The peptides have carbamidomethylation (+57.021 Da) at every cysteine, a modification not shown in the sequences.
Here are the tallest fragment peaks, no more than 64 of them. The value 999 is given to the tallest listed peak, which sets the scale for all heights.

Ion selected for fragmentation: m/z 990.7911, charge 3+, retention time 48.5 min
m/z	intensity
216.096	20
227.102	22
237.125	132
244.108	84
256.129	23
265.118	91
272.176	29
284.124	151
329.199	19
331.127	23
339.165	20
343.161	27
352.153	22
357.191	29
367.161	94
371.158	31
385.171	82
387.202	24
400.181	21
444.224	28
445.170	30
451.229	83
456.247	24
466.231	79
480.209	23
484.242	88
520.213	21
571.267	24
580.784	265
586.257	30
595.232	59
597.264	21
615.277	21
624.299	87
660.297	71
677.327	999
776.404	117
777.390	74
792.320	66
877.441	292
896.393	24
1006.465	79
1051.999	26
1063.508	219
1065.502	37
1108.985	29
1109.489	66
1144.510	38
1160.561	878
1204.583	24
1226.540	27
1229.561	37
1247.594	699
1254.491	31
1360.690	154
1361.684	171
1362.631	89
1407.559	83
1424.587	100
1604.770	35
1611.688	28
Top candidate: TYSQDGSASQGGDLGWISPGETVPEFER
Posterior probability: 0.99
PTMs: none; Calculated mass: 2969.3315 Da; Mass error: +6.7 ppm; Bond coverage: 14 of 27; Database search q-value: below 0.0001; Order not fixed by the main ion series: T1-Y2, G6-D13, L14-G15, G20-E21, P24-E25, F26-R28
Labelled peaks:
  227.102 int(PE)
  237.125 a2
  244.108 int(GW)
  265.118 b2
  284.124 int(PGE)
  331.127 int(SQD)
  339.165 y5(2+)
  343.161 int(GGDL)
  352.153 b3
  357.191 int(LGW)
  371.158 int(SPGE)
  385.171 int(PGET)
  387.202 int(WIS)
  444.224 int(GWIS)
  451.229 y3
  480.209 b4
  484.242 int(PGETV)
  580.784 y10(2+)
  595.232 b5
  624.299 y11(2+)
  660.297 y5-NH3
  677.327 y5
  776.404 y6
  792.320 b8-H2O
  877.441 y7
  1063.508 y9
  1160.561 y10
  1247.594 y11
  1254.491 b13
  1360.690 y12
  1361.684 y12 13C
  1407.559 b15-NH3
  1424.587 b15

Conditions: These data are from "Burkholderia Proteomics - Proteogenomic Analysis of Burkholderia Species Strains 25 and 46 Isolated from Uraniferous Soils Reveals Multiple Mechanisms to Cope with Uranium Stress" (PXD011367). Sample from Burkholderia sp. H5.7(2011). Sample details: strain: SRS-46; genome: SAMN08567954; material: cells; treatment: untreated (no uranium); dose: 0 µM uranium; time: 1 day; medium: 4 M medium with 0.04% yeast extract. Peptides were produced with trypsin as the protease. The instrument used was Q Exactive.